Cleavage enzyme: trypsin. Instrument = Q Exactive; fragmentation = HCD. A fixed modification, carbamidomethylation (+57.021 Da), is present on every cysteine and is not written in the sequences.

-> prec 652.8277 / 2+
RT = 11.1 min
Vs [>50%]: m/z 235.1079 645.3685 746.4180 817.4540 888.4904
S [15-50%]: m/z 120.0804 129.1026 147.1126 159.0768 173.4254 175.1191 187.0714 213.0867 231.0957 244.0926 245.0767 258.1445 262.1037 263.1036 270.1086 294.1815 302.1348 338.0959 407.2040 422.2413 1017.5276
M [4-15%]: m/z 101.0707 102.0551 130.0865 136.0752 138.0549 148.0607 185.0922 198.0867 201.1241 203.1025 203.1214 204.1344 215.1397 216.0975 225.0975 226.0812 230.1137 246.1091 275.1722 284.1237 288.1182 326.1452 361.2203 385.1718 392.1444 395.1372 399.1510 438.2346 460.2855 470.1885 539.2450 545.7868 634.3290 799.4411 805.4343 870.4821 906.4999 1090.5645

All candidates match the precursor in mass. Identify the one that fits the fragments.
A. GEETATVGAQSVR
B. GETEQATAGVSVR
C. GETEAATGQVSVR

Answer: C

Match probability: 0.99
Assignments:
y8 817.4540
y7 746.4180
y9 888.4904
y6 645.3685
int(ET) 231.0957
b2 187.0714
b3-H2O 270.1086
y1 175.1191
a2 159.0768
y10 1017.5276
int(TEA) 302.1348
int(ET-H2O) 213.0867
int(ET-CO) 203.1025
y3 361.2203
b3 288.1182
b4-H2O 399.1510
b5-H2O 470.1885
y4 460.2855
y8-H2O 799.4411
int(ATG) 230.1137
y9-H2O 870.4821
E immonium 102.0551
Q immonium 101.0707
int(TEA-H2O) 284.1237